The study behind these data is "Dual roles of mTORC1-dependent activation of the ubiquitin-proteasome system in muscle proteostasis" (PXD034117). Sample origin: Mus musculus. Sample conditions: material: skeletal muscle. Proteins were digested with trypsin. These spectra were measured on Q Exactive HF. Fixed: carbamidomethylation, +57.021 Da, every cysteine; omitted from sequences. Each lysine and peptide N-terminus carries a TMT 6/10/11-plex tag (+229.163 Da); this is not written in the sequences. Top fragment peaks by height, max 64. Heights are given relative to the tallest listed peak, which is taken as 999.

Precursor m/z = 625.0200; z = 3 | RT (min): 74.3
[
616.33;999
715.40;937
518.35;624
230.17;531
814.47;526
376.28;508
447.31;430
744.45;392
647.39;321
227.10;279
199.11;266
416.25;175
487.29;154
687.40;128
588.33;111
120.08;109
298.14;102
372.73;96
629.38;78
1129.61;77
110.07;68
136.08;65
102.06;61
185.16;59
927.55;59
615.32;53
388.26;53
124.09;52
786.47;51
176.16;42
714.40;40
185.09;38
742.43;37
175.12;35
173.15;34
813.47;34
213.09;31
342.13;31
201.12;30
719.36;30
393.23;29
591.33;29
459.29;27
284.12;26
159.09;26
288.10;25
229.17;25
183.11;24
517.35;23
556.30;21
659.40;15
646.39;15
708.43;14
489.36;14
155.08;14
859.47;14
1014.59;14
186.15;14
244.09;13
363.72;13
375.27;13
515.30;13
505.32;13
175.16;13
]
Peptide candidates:
* WAEVVLSDPEAAK (almost certain)
PTMs: only the fixed ones | Molecular formula: C80[13C]8H139N17[15N]2O25 | Monoisotopic mass: 1872.0399 Da | Error: -0.9 ppm | Share of listed intensity explained: 88% | Bonds covered: 12 of 12 | Protein match: Lysosomal acid glucosylceramidase (Gba1, P17439) | Location: 309-321 | Neutral mass: 1872.038 Da | Order not fixed by the main ion series: none
Ions assigned:
[
616.33;999 = b3
715.40;937 = b4
518.35;624 = y3
230.17;531 = cleaved tag
814.47;526 = b5
376.28;508 = y1
447.31;430 = y2
744.45;392 = y5
647.39;321 = y4
227.10;279 = int. PE
199.11;266 = int. PE-CO
416.25;175 = b1
487.29;154 = b2
687.40;128 = a4
588.33;111 = a3
120.08;109 = unassigned
298.14;102 = int. PEA
372.73;96 = y5 2+
629.38;78 = y4-H2O
1129.61;77 = b8
110.07;68 = unassigned
136.08;65 = unassigned
102.06;61 = imm. E
185.16;59 = unassigned
927.55;59 = b6
615.32;53 = unassigned
388.26;53 = a1
124.09;52 = unassigned
786.47;51 = a5
176.16;42 = unassigned
714.40;40 = unassigned
185.09;38 = int. DP-CO
742.43;37 = unassigned
175.12;35 = unassigned
173.15;34 = unassigned
813.47;34 = unassigned
213.09;31 = int. DP
342.13;31 = int. DPE
201.12;30 = int. LS
719.36;30 = unassigned
393.23;29 = unassigned
591.33;29 = unassigned
459.29;27 = a2
284.12;26 = unassigned
159.09;26 = imm. W
288.10;25 = unassigned
229.17;25 = unassigned
183.11;24 = int. LS-H2O
517.35;23 = unassigned
556.30;21 = unassigned
659.40;15 = unassigned
646.39;15 = unassigned
708.43;14 = unassigned
489.36;14 = unassigned
155.08;14 = unassigned
859.47;14 = y6
1014.59;14 = b7
186.15;14 = unassigned
244.09;13 = unassigned
363.72;13 = y5-H2O 2+
375.27;13 = unassigned
515.30;13 = unassigned
505.32;13 = unassigned
175.16;13 = unassigned
]